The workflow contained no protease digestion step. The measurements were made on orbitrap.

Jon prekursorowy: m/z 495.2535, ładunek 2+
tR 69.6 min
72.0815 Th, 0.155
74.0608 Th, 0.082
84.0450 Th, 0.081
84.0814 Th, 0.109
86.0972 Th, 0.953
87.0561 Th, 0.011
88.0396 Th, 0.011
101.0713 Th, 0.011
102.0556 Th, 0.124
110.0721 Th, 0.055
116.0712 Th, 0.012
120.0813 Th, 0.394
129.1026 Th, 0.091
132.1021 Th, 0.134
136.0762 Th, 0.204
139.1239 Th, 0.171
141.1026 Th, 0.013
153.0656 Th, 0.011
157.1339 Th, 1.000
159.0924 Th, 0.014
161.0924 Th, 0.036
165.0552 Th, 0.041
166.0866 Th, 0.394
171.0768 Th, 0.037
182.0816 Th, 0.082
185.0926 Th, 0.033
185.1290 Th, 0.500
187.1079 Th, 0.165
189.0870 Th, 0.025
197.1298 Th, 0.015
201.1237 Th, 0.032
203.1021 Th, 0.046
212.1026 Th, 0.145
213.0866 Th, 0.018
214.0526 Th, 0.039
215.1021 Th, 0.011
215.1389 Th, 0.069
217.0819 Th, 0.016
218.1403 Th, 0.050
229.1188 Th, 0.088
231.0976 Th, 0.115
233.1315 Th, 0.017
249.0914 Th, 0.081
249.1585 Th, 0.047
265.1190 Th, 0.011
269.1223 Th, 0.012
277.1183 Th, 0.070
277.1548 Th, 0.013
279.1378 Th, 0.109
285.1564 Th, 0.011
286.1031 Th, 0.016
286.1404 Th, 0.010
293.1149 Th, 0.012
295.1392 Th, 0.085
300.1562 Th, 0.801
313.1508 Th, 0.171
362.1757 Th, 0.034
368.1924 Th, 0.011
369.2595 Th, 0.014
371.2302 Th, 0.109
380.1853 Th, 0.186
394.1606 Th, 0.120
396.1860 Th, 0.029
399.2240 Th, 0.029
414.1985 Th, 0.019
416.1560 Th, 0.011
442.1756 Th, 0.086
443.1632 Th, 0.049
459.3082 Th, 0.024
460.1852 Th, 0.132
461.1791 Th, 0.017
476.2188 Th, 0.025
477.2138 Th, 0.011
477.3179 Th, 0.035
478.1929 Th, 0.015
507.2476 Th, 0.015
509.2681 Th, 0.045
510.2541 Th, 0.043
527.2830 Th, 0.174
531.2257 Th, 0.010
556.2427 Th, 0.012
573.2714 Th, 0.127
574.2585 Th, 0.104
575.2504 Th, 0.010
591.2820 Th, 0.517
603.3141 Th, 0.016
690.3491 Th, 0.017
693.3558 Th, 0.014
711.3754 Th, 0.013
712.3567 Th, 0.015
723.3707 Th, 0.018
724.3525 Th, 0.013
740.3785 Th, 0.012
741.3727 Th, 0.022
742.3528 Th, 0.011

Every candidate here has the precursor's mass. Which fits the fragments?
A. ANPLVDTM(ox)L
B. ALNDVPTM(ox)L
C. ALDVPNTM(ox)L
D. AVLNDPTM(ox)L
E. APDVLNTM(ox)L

C, namely ALDVPNTM(ox)L. Compare the matched b and y ions: 4 for A, 6 for B, 9 for C, 4 for D and 4 for E.

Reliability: 99%
Fragment ions:
72.0815  imm. V
74.0608  imm. T
86.0972  imm. L/I
87.0561  imm. N
88.0396  imm. D
132.1021  y1
157.1339  a2
185.1290  b2
187.1079  int. DV-CO
197.1298  int. VP
201.1237  int. LD-CO
212.1026  int. PN
215.1021  int. DV
215.1389  y2-CH4SO
229.1188  int. LD
249.0914  int. TM(ox)
279.1378  y2
295.1392  int. PNT-H2O
300.1562  b3
313.1508  int. PNT
362.1757  y3-H2O
371.2302  a4
380.1853  y3
399.2240  b4
460.1852  int. PNTM(ox)
476.2188  y4-H2O
527.2830  y5-CH4SO
573.2714  y5-H2O
574.2585  y5-NH3
591.2820  y5
690.3491  y6
693.3558  b7-H2O
711.3754  b7